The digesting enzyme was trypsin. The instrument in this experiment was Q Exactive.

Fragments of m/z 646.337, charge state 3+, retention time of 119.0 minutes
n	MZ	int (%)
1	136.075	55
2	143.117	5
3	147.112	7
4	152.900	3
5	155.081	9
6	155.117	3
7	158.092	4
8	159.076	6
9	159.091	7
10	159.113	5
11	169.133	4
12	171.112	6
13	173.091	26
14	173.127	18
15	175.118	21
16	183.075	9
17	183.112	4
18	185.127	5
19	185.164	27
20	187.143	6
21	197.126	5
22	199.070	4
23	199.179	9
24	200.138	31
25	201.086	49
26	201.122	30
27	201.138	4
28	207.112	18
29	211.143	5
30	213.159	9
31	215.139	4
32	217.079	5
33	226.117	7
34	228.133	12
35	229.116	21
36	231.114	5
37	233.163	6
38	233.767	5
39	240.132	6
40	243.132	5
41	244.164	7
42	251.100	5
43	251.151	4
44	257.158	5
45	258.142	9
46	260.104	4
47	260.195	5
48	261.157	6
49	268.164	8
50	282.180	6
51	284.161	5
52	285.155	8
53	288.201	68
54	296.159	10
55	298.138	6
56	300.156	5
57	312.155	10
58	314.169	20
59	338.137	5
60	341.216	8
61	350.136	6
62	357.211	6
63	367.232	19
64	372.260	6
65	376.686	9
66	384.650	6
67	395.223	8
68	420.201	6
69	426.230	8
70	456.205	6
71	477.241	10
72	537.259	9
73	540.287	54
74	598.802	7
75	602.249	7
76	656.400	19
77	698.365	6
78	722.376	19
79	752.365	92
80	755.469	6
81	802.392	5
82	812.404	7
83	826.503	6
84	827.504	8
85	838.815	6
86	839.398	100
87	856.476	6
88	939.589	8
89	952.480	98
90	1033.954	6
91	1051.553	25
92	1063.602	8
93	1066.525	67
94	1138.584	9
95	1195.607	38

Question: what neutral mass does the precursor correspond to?
1935.989 Da, obtained as 3 × (m/z − 1.00728).

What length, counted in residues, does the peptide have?
The peptide has 18 residues.

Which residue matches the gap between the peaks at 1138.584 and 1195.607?
The gap amounts to 57.023; the matching residue is glycine (G) at residue mass 57.021.

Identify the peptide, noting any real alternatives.
EALVESLGSVLSPDHDLR
Reliability: very high, 99%

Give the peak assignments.
839.398 (y7), 952.480 (y8), 752.365 (y6), 288.201 (y2), 540.287 (y4), 201.086 (b2), 1195.607 (y11), 201.122 (SL internal), 185.164 (LV-CO internal), 173.091 (a2), 1051.553 (y9), 175.118 (y1), 229.116 (VE internal), 314.169 (b3), 173.127 (SL-CO internal), 296.159 (b3-H2O), 376.686 (y6(2+)), 213.159 (LV internal), 1138.584 (y10), 183.075 (b2-H2O), 258.142 (SLG internal), 395.223 (b4-H2O), 698.365 (y13(2+)), 357.211 (LGSV internal), 420.201 (y7(2+)), 171.112 (LG internal), 240.132 (SLG-H2O internal), 217.079 (ES internal), 143.117 (LG-CO internal), 185.127 (AL internal), 199.070 (ES-H2O internal), 158.092 (y1-NH3), 183.112 (SL-H2O internal)

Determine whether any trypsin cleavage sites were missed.
Missed cleavages: none.

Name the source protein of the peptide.
IPO9 (MEDL_45274, A0A8S3TUW0), residues 12 to 29; the same sequence is also encoded elsewhere (other genes: 1).

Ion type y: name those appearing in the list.
y1, y2, y4, y6, y7, y8, y9, y10, y11 and y13.

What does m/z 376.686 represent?
The m/z 376.686 peak is y6(2+), meaning the last 6 residues (PDHDLR), charge 2+.